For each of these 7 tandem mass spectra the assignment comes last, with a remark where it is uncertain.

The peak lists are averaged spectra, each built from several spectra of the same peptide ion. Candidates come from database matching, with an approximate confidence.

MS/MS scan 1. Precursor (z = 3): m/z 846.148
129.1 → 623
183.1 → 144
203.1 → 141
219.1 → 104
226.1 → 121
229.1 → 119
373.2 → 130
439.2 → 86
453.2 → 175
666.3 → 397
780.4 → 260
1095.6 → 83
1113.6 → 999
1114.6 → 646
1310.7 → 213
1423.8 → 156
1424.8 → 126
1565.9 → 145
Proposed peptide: MIMVGLPTKPLEIPPFDLIIGNK
Estimated probability: 0.60
Other candidates: nothing close
Fragment ions:
- y10, 1113.6
- y14, 1565.9
- b12, 1310.7
- b13, 1423.8
- y1-H2O, 129.1
- y10-H2O, 1095.6
- y10+i, 1114.6
- b13+i, 1424.8

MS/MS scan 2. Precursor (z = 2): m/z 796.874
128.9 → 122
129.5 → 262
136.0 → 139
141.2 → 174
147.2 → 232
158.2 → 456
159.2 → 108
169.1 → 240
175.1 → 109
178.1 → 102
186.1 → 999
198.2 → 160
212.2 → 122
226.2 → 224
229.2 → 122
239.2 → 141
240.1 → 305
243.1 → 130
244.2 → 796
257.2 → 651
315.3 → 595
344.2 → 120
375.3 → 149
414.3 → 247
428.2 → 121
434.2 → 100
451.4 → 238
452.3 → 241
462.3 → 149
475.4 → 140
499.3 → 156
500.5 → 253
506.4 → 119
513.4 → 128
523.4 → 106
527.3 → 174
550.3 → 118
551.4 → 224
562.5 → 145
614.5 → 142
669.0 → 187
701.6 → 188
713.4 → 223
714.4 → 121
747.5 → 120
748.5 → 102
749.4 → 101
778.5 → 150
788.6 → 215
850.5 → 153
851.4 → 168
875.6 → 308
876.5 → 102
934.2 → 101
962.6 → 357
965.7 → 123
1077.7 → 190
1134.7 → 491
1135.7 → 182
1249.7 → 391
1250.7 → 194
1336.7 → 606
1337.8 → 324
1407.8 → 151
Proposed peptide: NAASN[+0.9840]GDSSSSSIVAPK
Estimated probability: 0.99
Other candidates: nothing close
Modified residues: deamidation on N5
Fragment ions:
- y1, 147.2
- y2, 244.2
- y3, 315.3
- y4, 414.3
- y5, 527.3
- y6, 614.5
- y7, 701.6
- y9, 875.6
- y10, 962.6
- y11, 1077.7
- y12, 1134.7
- y13, 1249.7
- y14, 1336.7
- y14(2+), 669.0
- y15, 1407.8
- b2, 186.1
- b3, 257.2
- b4, 344.2
- y2-H2O, 226.2
- b2-NH3, 169.1
- b3-H2O, 239.2
- b3-NH3, 240.1
- b6-NH3, 499.3
- a2, 158.2
- a3, 229.2
- y9+i, 876.5
- y12+i, 1135.7
- y13+i, 1250.7
- y14+i, 1337.8

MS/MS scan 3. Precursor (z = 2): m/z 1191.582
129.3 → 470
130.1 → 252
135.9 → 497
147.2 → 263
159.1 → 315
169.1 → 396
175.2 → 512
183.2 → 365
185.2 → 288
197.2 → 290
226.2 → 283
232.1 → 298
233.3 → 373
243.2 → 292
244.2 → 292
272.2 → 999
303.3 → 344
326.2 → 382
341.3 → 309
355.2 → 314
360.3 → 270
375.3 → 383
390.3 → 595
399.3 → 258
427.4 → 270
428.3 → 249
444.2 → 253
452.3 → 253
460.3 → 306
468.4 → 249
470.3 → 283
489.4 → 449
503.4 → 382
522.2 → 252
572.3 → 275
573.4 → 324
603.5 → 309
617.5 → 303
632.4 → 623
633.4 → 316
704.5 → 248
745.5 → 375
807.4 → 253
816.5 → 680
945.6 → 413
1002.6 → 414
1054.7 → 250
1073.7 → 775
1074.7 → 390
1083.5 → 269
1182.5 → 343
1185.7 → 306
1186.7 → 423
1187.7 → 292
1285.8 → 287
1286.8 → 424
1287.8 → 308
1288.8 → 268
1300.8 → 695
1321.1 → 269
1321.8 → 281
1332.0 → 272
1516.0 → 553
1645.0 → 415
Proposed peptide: LFNFSEESQNIQEAIELSAGR
Estimated probability: 0.99
Other candidates: nothing close
Modified residues: none
Fragment ions:
- y1, 175.2
- y2, 232.1
- y3, 303.3
- y4, 390.3
- y5, 503.4
- y6, 632.4
- y7, 745.5
- y8, 816.5
- y9, 945.6
- y10, 1073.7
- y11, 1186.7
- y12, 1300.8
- y14, 1516.0
- y15, 1645.0
- b3, 375.3
- b4, 522.2
- b2-H2O, 243.2
- a2, 233.3
- a9, 1054.7
- parent-H2O(2+), 1182.5
- y6+i, 633.4
- y10+i, 1074.7
- y11+i, 1187.7

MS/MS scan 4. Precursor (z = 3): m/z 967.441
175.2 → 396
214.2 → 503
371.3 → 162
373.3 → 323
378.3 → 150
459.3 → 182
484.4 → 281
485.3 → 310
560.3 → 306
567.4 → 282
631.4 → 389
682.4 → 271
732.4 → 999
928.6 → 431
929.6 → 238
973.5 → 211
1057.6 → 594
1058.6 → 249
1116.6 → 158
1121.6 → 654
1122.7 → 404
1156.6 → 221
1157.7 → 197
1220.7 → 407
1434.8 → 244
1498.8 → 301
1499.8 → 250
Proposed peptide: QLMEAADVDGN[+0.9840]GSIDYVEFITATM[+15.9949]HR
Estimated probability: 0.90
Other candidates: nothing close
Modified residues: deamidation on N11 and oxidation on M24
Taxon: Zea mays
Fragment ions:
- y1, 175.2
- y3, 459.3
- y4, 560.3
- y5, 631.4
- y6, 732.4
- y9, 1121.6
- y10, 1220.7
- y12, 1498.8
- y14(3+), 567.4
- b3, 373.3
- b9, 973.5
- b4-H2O, 484.4
- b4-NH3, 485.3
- a2, 214.2
- y9+i, 1122.7
- y12+i, 1499.8

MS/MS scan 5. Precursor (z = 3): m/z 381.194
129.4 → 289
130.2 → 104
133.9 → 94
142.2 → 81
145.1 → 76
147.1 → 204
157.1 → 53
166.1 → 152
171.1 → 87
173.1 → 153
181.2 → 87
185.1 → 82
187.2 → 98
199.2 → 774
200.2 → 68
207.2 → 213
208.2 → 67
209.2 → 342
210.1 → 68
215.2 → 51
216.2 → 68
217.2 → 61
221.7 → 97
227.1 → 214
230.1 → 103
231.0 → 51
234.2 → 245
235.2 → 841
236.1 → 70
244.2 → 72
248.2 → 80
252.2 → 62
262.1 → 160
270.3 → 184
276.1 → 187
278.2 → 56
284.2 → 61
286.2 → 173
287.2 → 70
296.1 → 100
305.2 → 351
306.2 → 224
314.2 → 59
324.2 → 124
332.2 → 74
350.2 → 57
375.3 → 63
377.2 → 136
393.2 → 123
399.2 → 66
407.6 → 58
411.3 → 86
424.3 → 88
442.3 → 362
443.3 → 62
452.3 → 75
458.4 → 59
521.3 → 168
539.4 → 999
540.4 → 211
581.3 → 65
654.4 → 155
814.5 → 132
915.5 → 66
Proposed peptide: LITC[+57.0215]DPHASK
Estimated probability: 0.99
Other candidates: nothing close
Modified residues: carbamidomethylation on C4
Fragment ions:
- y1, 147.1
- y2, 234.2
- y3, 305.2
- y4, 442.3
- y4(2+), 221.7
- y5, 539.4
- y5(2+), 270.3
- y6, 654.4
- y7, 814.5
- y8, 915.5
- y8(2+), 458.4
- b2, 227.1
- y2-H2O, 216.2
- y4-H2O, 424.3
- y5-H2O, 521.3
- b2-H2O, 209.2
- a2, 199.2
- y4+i, 443.3
- y5+i, 540.4

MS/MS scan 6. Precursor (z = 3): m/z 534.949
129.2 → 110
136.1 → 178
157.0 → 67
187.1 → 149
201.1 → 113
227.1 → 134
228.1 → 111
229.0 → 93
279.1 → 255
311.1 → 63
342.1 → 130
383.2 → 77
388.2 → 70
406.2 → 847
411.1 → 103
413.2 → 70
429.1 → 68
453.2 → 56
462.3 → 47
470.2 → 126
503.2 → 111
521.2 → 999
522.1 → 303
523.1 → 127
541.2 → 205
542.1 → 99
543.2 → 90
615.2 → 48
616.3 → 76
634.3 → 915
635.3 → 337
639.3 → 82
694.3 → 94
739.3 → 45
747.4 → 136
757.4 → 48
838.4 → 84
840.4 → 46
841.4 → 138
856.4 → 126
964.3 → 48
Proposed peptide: LVQEAVDTLLDSGSR
Estimated probability: 0.90
Other candidates: nothing close
Modified residues: none
Taxon: Zea mays
Fragment ions:
- y4, 406.2
- y5, 521.2
- y6, 634.3
- y7, 747.4
- b4, 470.2
- b5, 541.2
- b8, 856.4
- y1-H2O, 157.0
- y4-H2O, 388.2
- y5-H2O, 503.2
- y6-H2O, 616.3
- b4-NH3, 453.2
- b8-H2O, 838.4
- y5+i, 522.1
- b5+i, 542.1
- y6+i, 635.3

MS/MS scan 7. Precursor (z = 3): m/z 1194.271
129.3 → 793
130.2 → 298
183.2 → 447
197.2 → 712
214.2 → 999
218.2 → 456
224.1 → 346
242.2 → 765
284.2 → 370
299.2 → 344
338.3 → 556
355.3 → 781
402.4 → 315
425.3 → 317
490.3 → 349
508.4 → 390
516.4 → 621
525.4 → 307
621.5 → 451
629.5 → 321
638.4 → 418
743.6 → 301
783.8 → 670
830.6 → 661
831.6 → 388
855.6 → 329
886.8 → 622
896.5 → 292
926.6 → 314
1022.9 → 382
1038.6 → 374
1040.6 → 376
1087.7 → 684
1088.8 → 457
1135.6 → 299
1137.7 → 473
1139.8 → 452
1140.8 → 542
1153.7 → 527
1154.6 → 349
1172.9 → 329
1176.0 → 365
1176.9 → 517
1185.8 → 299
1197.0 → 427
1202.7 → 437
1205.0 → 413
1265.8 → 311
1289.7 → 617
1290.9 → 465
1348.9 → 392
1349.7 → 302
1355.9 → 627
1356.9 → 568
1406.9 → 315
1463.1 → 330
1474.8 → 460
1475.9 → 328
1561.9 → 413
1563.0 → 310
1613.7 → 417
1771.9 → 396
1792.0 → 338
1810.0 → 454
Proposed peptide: QLISTILDSSIHN[+0.9840]EQEPLSGQSDGSLSNLNAIAK
Estimated probability: 0.50
Other candidates: QLISTILDSSIHNEQ[+0.9840]EPLSGQSDGSLSNLNAIAK [0.35]; QLISTILDSSIHNEQEPLSGQ[+0.9840]SDGSLSNLNAIAK [0.10]
The fragments leave the site open.
Fragment ions (first sequence):
- y2, 218.2
- y4, 402.4
- y5, 516.4
- y6, 629.5
- y7, 743.6
- y8, 830.6
- y11, 1087.7
- y12, 1202.7
- y13, 1289.7
- y15, 1474.8
- y16, 1561.9
- y18, 1771.9
- y18(2+), 886.8
- y27(2+), 1406.9
- y31(2+), 1613.7
- b2, 242.2
- b3, 355.3
- b16, 1810.0
- y12-NH3, 1185.8
- b5-H2O, 525.4
- b11-H2O, 1153.7
- b16-H2O, 1792.0
- b16-H2O(2+), 896.5
- a2, 214.2
- y8+i, 831.6
- y11+i, 1088.8
- b11-H2O+i, 1154.6
- y13+i, 1290.9
- y15+i, 1475.9
- y16+i, 1563.0

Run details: Sample from Zea mays. MS/MS fragmentation: HCD. Fragment tolerance: 0.5 m/z.